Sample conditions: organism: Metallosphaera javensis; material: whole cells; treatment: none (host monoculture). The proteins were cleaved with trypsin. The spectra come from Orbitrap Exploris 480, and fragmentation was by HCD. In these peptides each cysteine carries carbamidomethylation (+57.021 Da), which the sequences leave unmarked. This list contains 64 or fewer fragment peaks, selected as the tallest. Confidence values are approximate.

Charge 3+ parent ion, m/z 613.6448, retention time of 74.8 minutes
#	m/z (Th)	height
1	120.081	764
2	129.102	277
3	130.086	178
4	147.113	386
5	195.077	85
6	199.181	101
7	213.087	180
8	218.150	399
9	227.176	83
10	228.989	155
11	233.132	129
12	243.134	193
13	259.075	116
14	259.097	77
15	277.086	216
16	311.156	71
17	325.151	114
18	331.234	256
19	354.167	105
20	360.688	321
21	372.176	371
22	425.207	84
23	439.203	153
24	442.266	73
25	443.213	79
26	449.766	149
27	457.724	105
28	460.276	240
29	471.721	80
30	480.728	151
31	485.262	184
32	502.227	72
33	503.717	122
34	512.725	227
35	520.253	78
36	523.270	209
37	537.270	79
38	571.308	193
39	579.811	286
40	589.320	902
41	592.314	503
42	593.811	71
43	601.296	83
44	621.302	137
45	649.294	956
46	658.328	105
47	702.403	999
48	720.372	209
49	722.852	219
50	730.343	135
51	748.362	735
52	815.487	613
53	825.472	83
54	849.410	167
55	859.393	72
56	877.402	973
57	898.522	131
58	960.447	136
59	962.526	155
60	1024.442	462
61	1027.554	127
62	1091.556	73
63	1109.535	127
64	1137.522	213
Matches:
1. FSREEVEM[+15.9949]LIEELAK [99%]
Mods: oxidation on M8
Chemical formula: C80H131N19O28S
Monoisotopic mass: 1837.9132 Da
Precursor mass error: -0.3 ppm
Share of listed intensity explained: 81%
Bonds covered: 11 of 14
Annotation:
- y6, 702.403
- b7, 877.402
- b5, 649.294
- y5, 589.320
- imm(F), 120.081
- b6, 748.362
- y7, 815.487
- p-CH4SO^3, 592.314
- b8, 1024.442
- y2, 218.150
- y1, 147.113
- internal-IEE, 372.176
- y1-H2O, 129.102
- y3, 331.234
- y4, 460.276
- b8^2, 512.725
- internal-EM[+15.9949], 277.086
- b9, 1137.522
- a6, 720.372
- internal-IE, 243.134
- y5-H2O, 571.308
- internal-LIEE, 485.262
- y1-NH3, 130.086
- a7, 849.410
- y8, 962.526
- b7^2, 439.203
- a5, 621.302
- b8-CH4SO, 960.447
- y8-CH4SO, 898.522
- a9, 1109.535
- b8-H2O^2, 503.717
- internal-EM[+15.9949]-H2O, 259.075
- b5^2, 325.151
- internal-IEE-H2O, 354.167
- internal-LI-CO, 199.181
- internal-LI, 227.176
- internal-EELA, 443.213
- b4, 520.253
- y9, 1091.556
- y4-H2O, 442.266
- b7-H2O, 859.393
- internal-SREE, 502.227